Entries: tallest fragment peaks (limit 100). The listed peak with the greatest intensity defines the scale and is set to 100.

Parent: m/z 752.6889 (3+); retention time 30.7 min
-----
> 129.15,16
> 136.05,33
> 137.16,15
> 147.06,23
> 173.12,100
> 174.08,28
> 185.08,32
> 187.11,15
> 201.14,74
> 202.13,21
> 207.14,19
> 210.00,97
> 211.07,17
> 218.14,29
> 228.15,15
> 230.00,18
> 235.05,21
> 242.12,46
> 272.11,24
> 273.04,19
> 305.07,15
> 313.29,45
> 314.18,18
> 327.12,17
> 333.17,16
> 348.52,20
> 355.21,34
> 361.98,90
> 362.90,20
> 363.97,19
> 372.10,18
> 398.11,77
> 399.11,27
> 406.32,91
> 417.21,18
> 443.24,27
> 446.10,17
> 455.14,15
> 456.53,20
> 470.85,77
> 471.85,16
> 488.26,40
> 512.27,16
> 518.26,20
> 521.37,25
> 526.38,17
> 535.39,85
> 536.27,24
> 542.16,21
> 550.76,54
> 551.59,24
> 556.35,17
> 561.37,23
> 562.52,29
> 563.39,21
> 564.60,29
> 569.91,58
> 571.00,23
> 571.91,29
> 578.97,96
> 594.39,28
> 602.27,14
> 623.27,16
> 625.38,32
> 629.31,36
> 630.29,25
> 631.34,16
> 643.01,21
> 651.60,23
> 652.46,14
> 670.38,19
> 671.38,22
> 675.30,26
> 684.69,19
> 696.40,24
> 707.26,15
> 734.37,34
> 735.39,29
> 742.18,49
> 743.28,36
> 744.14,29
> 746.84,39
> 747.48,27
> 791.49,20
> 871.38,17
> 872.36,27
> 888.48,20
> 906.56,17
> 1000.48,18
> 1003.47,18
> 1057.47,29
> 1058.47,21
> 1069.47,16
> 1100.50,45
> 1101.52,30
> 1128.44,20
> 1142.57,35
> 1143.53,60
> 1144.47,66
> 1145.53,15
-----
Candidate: RFIAHADEESPDNVNDIDAK, 99%
PTMs: none; Molecular formula: C95H146N28O36; Protein: Protein SNQ2 (SNQ2, P32568); Protein positions: 810-829; Precursor neutral mass: 2255.045 Da; Residues the ladder does not order: R1-I3
Assignments:
  147.06 y1
  218.14 y2
  333.17 y3
  446.10 y4
  561.37 y5
  675.30 y6
  888.48 y8
  1003.47 y9
  1100.50 y10
  550.76 y10++
  594.39 y11++
  417.21 b3
  488.26 b4
  625.38 b5
  313.29 b5++
  696.40 b6
  406.32 b7++
  470.85 b8++
  1069.47 b9
  535.39 b9++
  578.97 b10++
  742.18 b13++
  791.49 b14++
  871.38 y8-NH3
  129.15 a1 or y1-H2O
  746.84 p-H2O+++
  1101.52 y10 13C

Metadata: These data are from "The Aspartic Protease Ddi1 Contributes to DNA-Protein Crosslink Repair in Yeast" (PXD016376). The sample was prepared from Saccharomyces cerevisiae. Conditions of this sample: material: chromatin fraction. Digestion protease: trypsin. Instrument: Orbitrap Fusion; fragmentation: HCD. Fragments were measured at unit resolution, so match them within 0.5 m/z.